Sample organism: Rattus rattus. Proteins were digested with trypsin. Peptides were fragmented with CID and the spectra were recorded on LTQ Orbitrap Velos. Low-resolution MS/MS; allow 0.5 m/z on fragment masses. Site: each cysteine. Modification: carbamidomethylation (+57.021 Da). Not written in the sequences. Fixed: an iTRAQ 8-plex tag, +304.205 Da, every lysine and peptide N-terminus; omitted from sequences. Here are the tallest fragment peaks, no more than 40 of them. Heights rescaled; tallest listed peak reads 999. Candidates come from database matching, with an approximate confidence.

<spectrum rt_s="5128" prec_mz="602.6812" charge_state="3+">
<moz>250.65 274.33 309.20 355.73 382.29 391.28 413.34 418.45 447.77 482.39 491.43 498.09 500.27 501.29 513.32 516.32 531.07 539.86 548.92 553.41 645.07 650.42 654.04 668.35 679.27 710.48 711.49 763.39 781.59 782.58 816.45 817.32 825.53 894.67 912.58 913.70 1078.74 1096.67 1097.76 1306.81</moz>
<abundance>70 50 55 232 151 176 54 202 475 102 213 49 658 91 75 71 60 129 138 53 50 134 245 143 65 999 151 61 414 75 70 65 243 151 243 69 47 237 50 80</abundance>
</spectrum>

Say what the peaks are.
250.65 [y4(2+)], 274.33 [y2], 355.73 [y6(2+)], 391.28 [b4(2+)], 413.34 [y7(2+)], 418.45 [b1], 447.77 [y8-H2O(2+) or b5(2+)], 482.39 [b6-H2O(2+) or y4-H2O], 491.43 [b6(2+)], 500.27 [y4], 501.29 [y4 13C], 513.32 [y9(2+)], 539.86 [b7-H2O(2+)], 548.92 [b7(2+)], 553.41 [a2], 645.07 [b9-H2O(2+)], 650.42 [b3-H2O], 654.04 [b9(2+)], 668.35 [b3], 710.48 [y6], 711.49 [y6 13C], 781.59 [b4], 782.58 [b4 13C], 816.45 [b12(2+)], 825.53 [y7], 894.67 [b5], 912.58 [y8], 913.70 [y8 13C], 1078.74 [b7-H2O], 1096.67 [b7], 1097.76 [b7 13C], 1306.81 [b9]

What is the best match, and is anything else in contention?
  LYSLLSDPIPEVR (0.99)